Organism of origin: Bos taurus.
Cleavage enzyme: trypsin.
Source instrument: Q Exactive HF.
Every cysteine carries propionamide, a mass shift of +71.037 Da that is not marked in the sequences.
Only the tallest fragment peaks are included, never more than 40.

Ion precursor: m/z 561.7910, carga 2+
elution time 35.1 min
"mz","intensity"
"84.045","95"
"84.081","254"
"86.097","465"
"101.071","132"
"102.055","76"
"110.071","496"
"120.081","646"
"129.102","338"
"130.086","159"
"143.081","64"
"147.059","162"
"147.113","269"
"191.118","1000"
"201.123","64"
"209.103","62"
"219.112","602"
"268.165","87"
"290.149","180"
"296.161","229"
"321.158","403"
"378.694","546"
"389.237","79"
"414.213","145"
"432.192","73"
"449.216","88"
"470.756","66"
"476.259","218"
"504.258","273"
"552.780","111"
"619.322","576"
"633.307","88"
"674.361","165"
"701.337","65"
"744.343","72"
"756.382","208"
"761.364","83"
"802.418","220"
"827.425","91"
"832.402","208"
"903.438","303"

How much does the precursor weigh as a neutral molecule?
1121.567 Da [(m/z − 1.00728) × 2].

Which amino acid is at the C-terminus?
The residue is lysine (K).

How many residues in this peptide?
Number of residues: 10.

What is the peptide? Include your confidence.
[Gln->pyro-Glu]-QALAHGLQCK, 0.99

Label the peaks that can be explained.
a1+ (84.045), imm K-NH3 (84.081), imm L/I (86.097), imm Q (101.071), imm H (110.071), y1-H2O+ (129.102), y1-NH3+ (130.086), y1+ (147.113), internal AH (209.103), a3+ (268.165), b3+ (296.161), y2+ (321.158), y6++ (378.694), y7++ (414.213), y3-NH3+ (432.192), y3+ (449.216), y8++ (470.756), a5+ (476.259), b5+ (504.258), parent-H2O++ (552.780), y5+ (619.322), b7+ (674.361), y6+ (756.382), b8+ (802.418), y7+ (827.425)
Likely co-fragmented peptide: AFAAQEDLEK, 2+, precursor 561.28. Ions: b2+ (219.112), b3+ (290.149), y3+ (389.237), y5+ (633.307), y6+ (761.364), y7+ (832.402), y8+ (903.438)